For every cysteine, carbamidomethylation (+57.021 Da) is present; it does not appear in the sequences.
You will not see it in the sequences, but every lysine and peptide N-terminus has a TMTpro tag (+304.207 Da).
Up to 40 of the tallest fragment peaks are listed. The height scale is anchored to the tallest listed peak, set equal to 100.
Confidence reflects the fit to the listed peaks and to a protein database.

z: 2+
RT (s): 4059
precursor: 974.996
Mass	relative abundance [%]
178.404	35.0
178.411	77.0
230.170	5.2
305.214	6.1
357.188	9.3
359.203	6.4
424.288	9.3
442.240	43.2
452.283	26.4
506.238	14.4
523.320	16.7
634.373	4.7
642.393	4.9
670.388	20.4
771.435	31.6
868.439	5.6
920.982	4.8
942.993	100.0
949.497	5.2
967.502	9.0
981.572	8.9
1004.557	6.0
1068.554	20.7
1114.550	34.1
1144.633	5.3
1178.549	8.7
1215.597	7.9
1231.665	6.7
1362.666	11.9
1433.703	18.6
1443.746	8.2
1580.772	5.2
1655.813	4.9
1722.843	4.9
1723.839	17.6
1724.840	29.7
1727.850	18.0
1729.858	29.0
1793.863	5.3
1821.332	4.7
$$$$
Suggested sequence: FAFTPIYSPDM(+15.99)PSR
Confidence in the match: 99%
Modifications: oxidation on M11
Elemental formula: C84[13C]7H134N18[15N]2O25S
Share of listed intensity explained: 56%
Bonds covered: 9 of 13
Protein: E3 ubiquitin-protein ligase MARCHF6 (MARCHF6, O60337)
Measured neutral mass: 1947.977 Da
Residues the ladder does not order: P5-I6, P9-D10, P12-R14
Peak assignments: 359.203 = y3; 506.238 = y4; 1178.549 = y10; 452.283 = b1; 523.320 = b2; 670.388 = b3; 771.435 = b4; 981.572 = b6; 1144.633 = b7; 1231.665 = b8; 1443.746 = b10; 442.240 = y4-CH4SO; 1114.550 = y10-CH4SO; 1215.597 = y11-CH4SO; 1362.666 = y12-CH4SO; 1433.703 = y13-CH4SO; 424.288 = a1; 642.393 = a3; 942.993 = precursor-CH4SO 2+; 305.214 = intact tag

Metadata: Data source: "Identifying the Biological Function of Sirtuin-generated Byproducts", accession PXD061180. Sample source (organism): Homo sapiens. Sample details: strain: HCT116; material: cell lysate; extract: soluble fraction after 48-58 °C heat gradient; multiplexed treatments: water control, O-acetyl-ADP-ribose, ADP-ribose, nicotinamide, NAD, AMP (1 mM each). Proteins were digested with trypsin. The peptide ions were fragmented by HCD; the mass spectrometer was Orbitrap Fusion Lumos.